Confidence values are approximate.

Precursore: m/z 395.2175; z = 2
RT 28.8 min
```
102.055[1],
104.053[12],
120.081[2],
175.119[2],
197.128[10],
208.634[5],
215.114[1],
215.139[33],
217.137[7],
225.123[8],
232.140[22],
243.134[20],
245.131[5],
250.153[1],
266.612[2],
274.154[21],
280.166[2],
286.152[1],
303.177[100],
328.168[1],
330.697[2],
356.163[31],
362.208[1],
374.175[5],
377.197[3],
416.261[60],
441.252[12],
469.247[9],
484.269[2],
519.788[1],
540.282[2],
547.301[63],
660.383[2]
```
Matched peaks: 303.18 y3 | 547.30 y5 | 416.26 y4 | 215.14 a2 | 356.16 b3-18 | 232.14 y2 | 274.15 y5^2+ | 243.13 b2 | 104.05 immonium M | 469.25 b4-18 | 225.12 b2-18 | 217.14 internal-LM-28 | 245.13 internal-LM | 208.63 y4^2+ | 374.18 b3 | 175.12 y1 | 660.38 y6 | 540.28 b5-18 | 330.70 y6^2+ | 286.15 y3-17 | 102.06 a1 | 215.11 y2-17
Top hit: ELMIAGR (confidence 0.99)
Modifications: none; Formula: C33H60N10O10S; Calculated mass: 788.4215 Da; Matched intensity: 92%; Cleavages seen: 6 of 6; Precursor neutral mass: 788.420 Da; Order taken from the database: none

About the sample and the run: These are HCD spectra. Sample: chemically synthesised peptides.